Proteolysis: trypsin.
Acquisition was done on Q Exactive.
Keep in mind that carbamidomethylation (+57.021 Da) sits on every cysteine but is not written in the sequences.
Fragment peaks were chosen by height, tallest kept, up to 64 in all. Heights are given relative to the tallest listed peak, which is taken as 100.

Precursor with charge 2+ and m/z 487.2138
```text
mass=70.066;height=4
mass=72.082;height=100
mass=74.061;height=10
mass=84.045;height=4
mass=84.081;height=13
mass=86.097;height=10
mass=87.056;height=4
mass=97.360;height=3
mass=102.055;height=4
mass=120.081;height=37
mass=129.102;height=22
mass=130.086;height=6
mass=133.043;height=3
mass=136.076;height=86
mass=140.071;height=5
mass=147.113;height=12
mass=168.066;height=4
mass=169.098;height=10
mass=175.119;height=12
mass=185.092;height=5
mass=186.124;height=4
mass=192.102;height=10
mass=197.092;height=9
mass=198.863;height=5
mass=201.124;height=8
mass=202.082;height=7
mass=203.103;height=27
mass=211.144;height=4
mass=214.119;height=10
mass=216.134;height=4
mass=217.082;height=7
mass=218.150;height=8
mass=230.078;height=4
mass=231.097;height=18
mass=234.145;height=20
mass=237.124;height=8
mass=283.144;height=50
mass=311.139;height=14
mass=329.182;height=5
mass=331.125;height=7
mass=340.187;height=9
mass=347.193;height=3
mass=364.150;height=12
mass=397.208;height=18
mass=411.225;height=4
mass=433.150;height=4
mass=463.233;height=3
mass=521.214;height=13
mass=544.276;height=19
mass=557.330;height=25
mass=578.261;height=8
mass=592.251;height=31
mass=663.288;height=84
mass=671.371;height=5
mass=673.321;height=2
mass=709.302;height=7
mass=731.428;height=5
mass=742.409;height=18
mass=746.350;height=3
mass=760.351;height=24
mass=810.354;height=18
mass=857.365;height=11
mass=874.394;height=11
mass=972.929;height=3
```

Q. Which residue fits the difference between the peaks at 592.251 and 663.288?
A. gap=71.037; residue=alanine (A); residue mass=71.037

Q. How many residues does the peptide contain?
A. It contains 8 residues.

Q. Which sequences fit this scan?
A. YFAAACDR, probability 99%

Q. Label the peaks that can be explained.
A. 120.081 is Imm-F, 133.043 is Imm-C(cam), 136.076 is Imm-Y, 175.119 is y_1, 283.144 is a_2, 311.139 is b_2, 433.150 is y_3-NH3, 521.214 is y_4, 592.251 is y_5, 663.288 is y_6, 810.354 is y_7
Another precursor seems to contribute: VNSEFYSK, 2+, precursor 487.24. Ions: 147.113 is y_1, 214.119 is b_2, 234.145 is y_2, 397.208 is y_3, 544.276 is y_4, 673.321 is y_5, 760.351 is y_6, 874.394 is y_7